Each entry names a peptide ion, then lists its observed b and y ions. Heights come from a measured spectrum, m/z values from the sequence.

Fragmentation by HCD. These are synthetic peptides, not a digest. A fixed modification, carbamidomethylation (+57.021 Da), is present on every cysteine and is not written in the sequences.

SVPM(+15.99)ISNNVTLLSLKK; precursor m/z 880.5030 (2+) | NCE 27
147.11;4.0 = y1+
275.21;2.0 = y2+
475.32;4.0 = y4+
588.41;2.0 = y5+
701.49;1.0 = y6+
738.93;1.0 = y13++
787.45;100.0 = y14++
802.54;3.0 = y7+
901.61;1.0 = y8+
1015.65;1.0 = y9+
1129.69;1.0 = y10+
1216.73;9.0 = y11+
1329.81;5.0 = y12+
1476.85;3.0 = y13+
1573.90;2.0 = y14+

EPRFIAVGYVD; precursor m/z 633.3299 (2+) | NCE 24
134.04;1.0 = y1+
233.11;59.0 = y2+
396.18;5.0 = y3+
407.23;1.0 = b7++
435.75;16.0 = b8++
453.20;8.0 = y4+
517.28;54.0 = b9++
552.27;5.0 = y5+
566.81;18.0 = b10++
623.30;3.0 = y6+
643.36;7.0 = b5+
714.39;12.0 = b6+
813.46;33.0 = b7+
870.48;45.0 = b8+
1033.55;100.0 = b9+
1132.61;1.0 = b10+

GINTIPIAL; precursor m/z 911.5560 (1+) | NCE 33
171.11;15.8 = b2+
203.14;12.3 = y2+
285.16;29.8 = b3+
316.22;7.0 = y3+
386.20;89.5 = b4+
413.28;100.0 = y4+
499.29;7.0 = b5+
526.36;3.5 = y5+
596.34;1.8 = b6+

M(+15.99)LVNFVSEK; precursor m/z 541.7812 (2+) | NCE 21
147.11;6.0 = y1+
261.13;55.0 = b2+
276.16;3.0 = y2+
360.20;48.0 = b3+
363.19;26.0 = y3+
462.26;11.0 = y4+
474.24;3.0 = b4+
609.32;14.0 = y5+
621.31;7.0 = b5+
720.37;9.0 = b6+
723.37;71.0 = y6+
822.44;100.0 = y7+
935.52;9.0 = y8+

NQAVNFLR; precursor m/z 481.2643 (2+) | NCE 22
175.12;6.0 = y1+
243.11;55.0 = b2+
288.20;4.0 = y2+
314.15;21.0 = b3+
413.21;6.0 = b4+
424.24;6.0 = y7++
435.27;6.0 = y3+
549.31;31.0 = y4+
648.38;43.0 = y5+
719.42;100.0 = y6+
847.48;2.0 = y7+

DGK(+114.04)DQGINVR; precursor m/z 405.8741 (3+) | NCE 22
173.06;4.0 = b2+
175.12;7.0 = y1+
194.62;4.0 = y3++
251.16;5.0 = y4++
265.61;4.0 = b4++
274.19;7.0 = y2+
279.67;2.0 = y5++
329.64;4.0 = b5++
343.70;2.0 = y6++
388.23;100.0 = y3+
415.19;7.0 = b3+
501.31;18.0 = y4+
522.28;7.0 = y8++
530.22;5.0 = b4+
550.79;8.0 = y9++
558.34;47.0 = y5+
658.28;7.0 = b5+
686.39;2.0 = y6+
715.30;19.0 = b6+
801.42;3.0 = y7+

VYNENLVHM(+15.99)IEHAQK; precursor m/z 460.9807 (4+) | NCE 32
147.11;60.0 = y1+
263.14;28.0 = b2+
275.17;21.0 = y2+
337.17;6.0 = y8+++
346.21;41.0 = y3+
377.18;5.0 = b3+
436.72;8.0 = y7++
483.27;43.0 = y4+
505.25;100.0 = y8++
554.78;44.0 = y9++
611.32;34.0 = y10++
612.31;34.0 = y5+
668.35;43.0 = y11++
725.39;35.0 = y6+
732.87;31.0 = y12++
789.89;23.0 = y13++
872.43;42.0 = y7+
1009.49;46.0 = y8+
1108.56;7.0 = y9+

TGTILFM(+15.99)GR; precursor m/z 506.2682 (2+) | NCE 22
159.08;9.0 = b2+
232.14;6.0 = y2+
260.12;32.0 = b3+
320.17;3.0 = y5++
373.21;20.0 = b4+
376.71;8.0 = y6++
379.18;12.0 = y3+
427.23;18.0 = y7++
455.74;2.0 = y8++
486.29;18.0 = b5+
526.24;85.0 = y4+
633.36;2.0 = b6+
639.33;100.0 = y5+
752.41;29.0 = y6+
853.46;7.0 = y7+
910.48;3.0 = y8+

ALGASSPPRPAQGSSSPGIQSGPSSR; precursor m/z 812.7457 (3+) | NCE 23
185.13;16.0 = b2+
242.15;25.0 = b3+
313.19;17.0 = b4+
359.68;1.0 = y7++
400.22;8.0 = b5+
416.22;2.0 = y8++
446.24;4.0 = y4+
487.25;14.0 = b6+
493.26;52.0 = y10++
503.26;8.0 = y5+
536.77;8.0 = y11++
567.31;2.0 = b12++
580.29;1.0 = y12++
590.29;15.0 = y6+
639.33;3.0 = b14++
652.32;2.0 = y14++
682.85;3.0 = b15++
716.34;1.0 = y15++
718.35;21.0 = y7+
726.37;7.0 = b16++
800.39;4.0 = y17++
803.40;3.0 = b18++
831.43;3.0 = y8+
837.46;4.0 = b9+
859.94;5.0 = b19++
878.44;2.0 = y18++
888.45;7.0 = y9+
923.97;4.0 = b20++
926.97;7.0 = y19++
967.49;5.0 = b21++
975.49;100.0 = y20++
985.51;42.0 = y10+
1005.55;2.0 = b11+
1019.01;39.0 = y21++
1044.53;4.0 = b23++
1062.53;55.0 = y22++
1072.54;6.0 = y11+
1098.04;7.0 = y23++
1126.55;52.0 = y24++
1133.61;2.0 = b12+
1159.57;4.0 = y12+
1277.66;2.0 = b14+
1303.62;2.0 = y14+
1364.69;3.0 = b15+
1451.72;9.0 = b16+

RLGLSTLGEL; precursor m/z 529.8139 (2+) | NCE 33
132.10;43.0 = y1+
261.14;4.0 = y2+
318.17;6.0 = y3+
440.30;8.0 = b4+
527.33;9.0 = b5+
628.38;67.0 = b6+
741.46;66.0 = b7+
798.48;100.0 = b8+
927.53;92.0 = b9+

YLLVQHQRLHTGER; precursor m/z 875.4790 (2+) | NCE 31
175.12;100.0 = y1+
277.15;54.0 = b2+
304.16;7.0 = y2+
361.18;13.0 = y3+
390.24;42.0 = b3+
462.23;14.0 = y4+
489.31;10.0 = b4+
567.30;11.0 = y9++
599.29;23.0 = y5+
617.37;7.0 = b5+
631.33;9.0 = y10++
644.87;7.0 = b10++
680.86;9.0 = y11++
712.37;26.0 = y6+
737.41;20.0 = y12++
754.42;12.0 = b6+
788.42;25.0 = b13++
793.95;8.0 = y13++
868.47;7.0 = y7+
882.48;8.0 = b7+
996.53;9.0 = y8+
1038.58;18.0 = b8+
1151.67;9.0 = b9+
1261.65;6.0 = y10+
1288.73;14.0 = b10+
1446.80;6.0 = b12+
1575.84;53.0 = b13+

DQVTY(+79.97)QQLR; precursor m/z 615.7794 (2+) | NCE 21
175.12;9.0 = y1+
244.09;92.0 = b2+
288.20;5.0 = y2+
343.16;40.0 = b3+
416.26;5.0 = y3+
444.21;11.0 = b4+
444.70;3.0 = y6++
494.24;35.0 = y7++
544.32;13.0 = y4+
558.27;4.0 = y8++
687.24;2.0 = b5+
787.35;26.0 = y5+
815.30;2.0 = b6+
888.40;100.0 = y6+
943.36;2.0 = b7+
987.47;64.0 = y7+
1056.44;4.0 = b8+